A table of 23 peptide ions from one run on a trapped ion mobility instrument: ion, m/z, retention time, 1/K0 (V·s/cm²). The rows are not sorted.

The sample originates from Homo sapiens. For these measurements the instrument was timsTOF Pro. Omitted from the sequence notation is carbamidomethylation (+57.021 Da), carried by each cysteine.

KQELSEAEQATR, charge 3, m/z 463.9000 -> 1/K0 0.784, RT 19.8 min
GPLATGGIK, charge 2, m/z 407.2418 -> 1/K0 0.778, RT 27.7 min
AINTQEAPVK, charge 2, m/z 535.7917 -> 1/K0 0.850, RT 25.5 min
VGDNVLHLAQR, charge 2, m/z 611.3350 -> 1/K0 0.974, RT 39.3 min
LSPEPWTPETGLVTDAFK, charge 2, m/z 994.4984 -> 1/K0 1.176, RT 84.9 min
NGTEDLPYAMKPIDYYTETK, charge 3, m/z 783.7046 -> 1/K0 0.926, RT 65.9 min
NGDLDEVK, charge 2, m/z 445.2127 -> 1/K0 0.805, RT 20.9 min
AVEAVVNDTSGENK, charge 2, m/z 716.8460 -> 1/K0 0.983, RT 28.0 min
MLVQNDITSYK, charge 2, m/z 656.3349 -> 1/K0 0.979, RT 47.1 min
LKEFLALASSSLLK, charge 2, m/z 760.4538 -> 1/K0 1.082, RT 75.2 min
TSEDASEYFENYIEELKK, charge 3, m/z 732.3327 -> 1/K0 0.924, RT 78.7 min
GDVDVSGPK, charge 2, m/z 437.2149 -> 1/K0 0.771, RT 20.2 min
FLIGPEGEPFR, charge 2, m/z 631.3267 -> 1/K0 0.920, RT 68.0 min
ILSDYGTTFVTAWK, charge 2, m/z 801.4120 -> 1/K0 1.059, RT 76.8 min
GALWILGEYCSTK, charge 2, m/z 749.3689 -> 1/K0 1.019, RT 77.6 min
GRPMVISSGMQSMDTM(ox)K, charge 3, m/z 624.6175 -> 1/K0 0.920, RT 40.6 min
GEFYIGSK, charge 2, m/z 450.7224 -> 1/K0 0.792, RT 36.0 min
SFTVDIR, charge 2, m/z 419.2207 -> 1/K0 0.805, RT 44.6 min
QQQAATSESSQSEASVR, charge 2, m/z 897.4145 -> 1/K0 1.063, RT 19.8 min
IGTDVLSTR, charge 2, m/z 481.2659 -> 1/K0 0.833, RT 39.0 min
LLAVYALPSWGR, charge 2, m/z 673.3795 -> 1/K0 0.957, RT 80.9 min
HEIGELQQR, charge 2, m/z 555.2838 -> 1/K0 0.878, RT 20.2 min
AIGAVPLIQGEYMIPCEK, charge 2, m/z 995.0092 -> 1/K0 1.209, RT 80.7 min